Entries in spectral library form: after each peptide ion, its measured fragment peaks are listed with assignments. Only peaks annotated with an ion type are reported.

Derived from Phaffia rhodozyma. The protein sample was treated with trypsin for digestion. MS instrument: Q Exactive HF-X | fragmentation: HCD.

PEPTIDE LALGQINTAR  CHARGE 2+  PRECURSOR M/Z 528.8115
- [157.133, 43] "a2+"
- [175.119, 22] "y1+"
- [185.128, 65] "b2+"
- [298.213, 9] "b3+"
- [299.171, 17] "int LGQ"
- [444.223, 8] "y4-NH3+"
- [461.247, 29] "y4+"
- [465.281, 20] "b5-H2O+"
- [520.293, 9] "precursor-NH3++"
- [574.332, 39] "y5+"
- [702.389, 18] "y6+"
- [759.410, 100] "y7+"
- [872.495, 52] "y8+"
- [943.533, 18] "y9+"
Chance of being right: 0.99